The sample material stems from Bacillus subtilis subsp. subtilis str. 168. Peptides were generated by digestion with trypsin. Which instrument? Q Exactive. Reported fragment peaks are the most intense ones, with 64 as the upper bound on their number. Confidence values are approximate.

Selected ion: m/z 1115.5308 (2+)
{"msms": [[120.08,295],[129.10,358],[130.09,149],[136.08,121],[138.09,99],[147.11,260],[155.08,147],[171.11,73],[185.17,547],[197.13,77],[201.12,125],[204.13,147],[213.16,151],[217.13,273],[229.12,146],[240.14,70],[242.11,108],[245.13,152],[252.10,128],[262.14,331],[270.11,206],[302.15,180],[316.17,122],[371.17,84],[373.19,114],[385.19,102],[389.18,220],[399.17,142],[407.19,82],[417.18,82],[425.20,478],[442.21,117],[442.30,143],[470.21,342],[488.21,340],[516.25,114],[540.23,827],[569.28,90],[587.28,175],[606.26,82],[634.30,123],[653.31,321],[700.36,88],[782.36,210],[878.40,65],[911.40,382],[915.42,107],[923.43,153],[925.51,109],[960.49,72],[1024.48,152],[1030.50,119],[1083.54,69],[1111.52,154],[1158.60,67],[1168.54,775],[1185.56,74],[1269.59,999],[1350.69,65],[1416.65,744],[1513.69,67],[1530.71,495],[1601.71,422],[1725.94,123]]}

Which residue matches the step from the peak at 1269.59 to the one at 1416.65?
Gap 147.06: phenylalanine (F), residue mass 147.07.

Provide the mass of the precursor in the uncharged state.
That works out to 2229.047 Da: (m/z − 1.00728) × 2.

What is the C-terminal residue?
Lysine, written K.

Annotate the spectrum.
147.11 (y1), 262.14 (y2), 425.20 (y3), 540.23 (y4), 653.31 (y5), 782.36 (y6), 911.40 (y7), 1024.48 (y8), 1111.52 (y9), 1168.54 (y10), 1269.59 (y11), 1416.65 (y12), 1530.71 (y13), 923.43 (y16(2+)), 213.16 (b2), 700.36 (b7), 129.10 (y1-H2O), 130.09 (y1-NH3), 407.19 (y3-H2O), 1513.69 (y13-NH3), 185.17 (a2), 155.08 (internal GP), 201.12 (internal SI), 217.13 (internal PF-CO), 229.12 (internal ID), 245.13 (internal PF), 270.11 (internal DGP), 302.15 (internal GPF), 316.17 (internal PFA), 373.19 (internal GPFA), 417.18 (internal DGPF), 120.08 (immonium F), 136.08 (immonium Y)

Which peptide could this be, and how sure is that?
VIDGPFANFTGSIEEIDYDK - firm

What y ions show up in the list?
y1, y2, y3, y4, y5, y6, y7, y8, y9, y10, y11, y12, y13 and y16.

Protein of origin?
Transcription termination/antitermination protein NusG (nusG, Q06795), residues 132 to 151.

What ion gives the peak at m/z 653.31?
For m/z 653.31, the assignment is y5: the last 5 residues (IDYDK), charge 1+.

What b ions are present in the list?
b2 and b7.